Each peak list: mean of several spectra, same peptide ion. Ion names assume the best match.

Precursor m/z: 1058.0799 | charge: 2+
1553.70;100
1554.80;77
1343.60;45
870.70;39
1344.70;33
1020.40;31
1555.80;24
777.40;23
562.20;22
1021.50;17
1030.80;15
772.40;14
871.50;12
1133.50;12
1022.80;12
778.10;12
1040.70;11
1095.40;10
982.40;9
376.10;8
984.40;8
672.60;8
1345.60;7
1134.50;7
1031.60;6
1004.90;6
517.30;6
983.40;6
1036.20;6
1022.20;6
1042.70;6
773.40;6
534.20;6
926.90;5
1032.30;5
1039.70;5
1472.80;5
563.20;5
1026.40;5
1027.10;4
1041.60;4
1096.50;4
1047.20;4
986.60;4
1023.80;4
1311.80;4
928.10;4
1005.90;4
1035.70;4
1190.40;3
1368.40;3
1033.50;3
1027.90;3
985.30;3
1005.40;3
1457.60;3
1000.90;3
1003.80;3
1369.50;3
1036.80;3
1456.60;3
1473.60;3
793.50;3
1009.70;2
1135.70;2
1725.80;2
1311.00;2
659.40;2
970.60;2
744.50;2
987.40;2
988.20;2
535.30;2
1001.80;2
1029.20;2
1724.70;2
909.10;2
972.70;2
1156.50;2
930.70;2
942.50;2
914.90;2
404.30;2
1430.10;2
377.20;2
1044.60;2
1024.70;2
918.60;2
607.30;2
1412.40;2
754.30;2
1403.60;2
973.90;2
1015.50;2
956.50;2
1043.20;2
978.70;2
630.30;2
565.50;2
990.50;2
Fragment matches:
- 376.10: b3
- 377.20: b3 isotope
- 534.20: a4
- 562.20: b4
- 563.20: b4 isotope
- 754.30: b6-H2O
- 772.40: b6
- 773.40: b6 isotope
- 777.40: y15++
- 870.70: y16++
- 926.90: y17++
- 982.40: b8
- 983.40: b8 isotope
- 1020.40: y10
- 1021.50: y10 isotope
- 1095.40: b9
- 1096.50: b9 isotope
- 1133.50: y11
- 1134.50: y11 isotope
- 1343.60: y13
- 1344.70: y13 isotope
- 1553.70: y15
- 1554.80: y15 isotope
- 1724.70: b16
- 1725.80: b16 isotope
Sequence: DFLWPLPIIPASSISSPFK (confidence 99%)
PTMs: none
Theoretical neutral mass: 2114.1452 Da
Bond coverage: 7 of 18

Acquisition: Taxonomy: Rattus norvegicus. Which fragmentation method? CID. Fragments were measured at unit resolution, so match them within 0.5 m/z.